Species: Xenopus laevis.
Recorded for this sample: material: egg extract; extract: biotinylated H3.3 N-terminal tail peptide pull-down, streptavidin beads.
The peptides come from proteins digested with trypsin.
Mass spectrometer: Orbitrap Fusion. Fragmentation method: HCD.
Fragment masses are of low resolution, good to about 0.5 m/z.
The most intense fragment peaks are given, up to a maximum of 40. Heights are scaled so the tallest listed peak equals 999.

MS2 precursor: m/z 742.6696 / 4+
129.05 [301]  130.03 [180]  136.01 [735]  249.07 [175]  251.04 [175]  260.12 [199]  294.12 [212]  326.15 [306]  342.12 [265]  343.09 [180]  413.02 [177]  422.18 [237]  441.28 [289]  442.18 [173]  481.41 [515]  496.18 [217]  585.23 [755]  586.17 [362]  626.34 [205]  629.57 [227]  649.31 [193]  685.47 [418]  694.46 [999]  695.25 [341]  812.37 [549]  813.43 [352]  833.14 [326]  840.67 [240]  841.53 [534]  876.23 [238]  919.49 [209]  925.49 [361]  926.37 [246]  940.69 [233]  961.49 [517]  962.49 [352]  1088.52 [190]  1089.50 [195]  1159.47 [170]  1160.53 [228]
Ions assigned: b13++ (694.46), y5 (585.23), immonium Y (136.01), y7 (812.37), b13-H2O++ (685.47), y5 iso1 (586.17), y8 (925.49), y7 iso1 (813.43), y1-H2O or b2++ (129.05), y8 iso1 (926.37), b16++ (840.67), y16++ (876.23), b18++ (940.69), b8 (919.49), b6-NH3 (626.34), y2 (260.12), b10 (1089.50), y9 (1088.52), y10 (1159.47)
Interpretation: QKADEAYLIGKGLPPVQAYLNIPDIIK [strong, 90%]
Modified residues: none
Calculated monoisotopic mass: 2966.6481 Da
Error: +0.4 ppm
Explained intensity: 54%
Bonds covered: 11 of 26
Source protein: Pyruvate carboxylase (LOC108715122, A0A1L8GCZ4)